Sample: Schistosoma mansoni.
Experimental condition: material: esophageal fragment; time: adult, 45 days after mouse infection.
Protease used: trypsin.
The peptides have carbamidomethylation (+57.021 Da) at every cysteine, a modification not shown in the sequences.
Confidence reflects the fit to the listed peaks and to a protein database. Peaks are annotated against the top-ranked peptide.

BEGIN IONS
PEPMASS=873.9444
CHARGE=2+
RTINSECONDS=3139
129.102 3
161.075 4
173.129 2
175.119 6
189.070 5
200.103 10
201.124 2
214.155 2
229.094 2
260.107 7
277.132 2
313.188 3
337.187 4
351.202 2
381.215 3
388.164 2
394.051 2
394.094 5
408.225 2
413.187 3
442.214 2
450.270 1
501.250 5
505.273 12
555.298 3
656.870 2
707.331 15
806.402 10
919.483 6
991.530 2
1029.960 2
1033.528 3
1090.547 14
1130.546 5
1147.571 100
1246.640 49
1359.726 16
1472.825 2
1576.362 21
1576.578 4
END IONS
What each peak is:
175.119 y1 +R
505.273 y4 +QTT
707.331 y6 +SD
806.402 y7 +V
919.483 y8 +L
1033.528 y9 +N
1090.547 y10 +G
1147.571 y11 +G
1246.640 y12 +V
1359.726 y13 +L
189.070 b2 +GM
260.107 b3 +A
388.164 b4 +Q
501.250 b5 +L
1130.546 y11-NH3
161.075 a2
200.103 int(AQ)
229.094 int(GGN)
313.188 int(AQL)
Sequence: GMAQLVGGNLVSDQTTR
Reliability: 0.99
PTMs: none | Theoretical neutral mass: 1745.8730 Da | Precursor mass error: +0.7 ppm | Share of listed intensity explained: 80% | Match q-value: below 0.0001 | Source protein: Putative atlastin (G4VPP5) | Order taken from the database: G1-M2, S12-D13, Q14-T16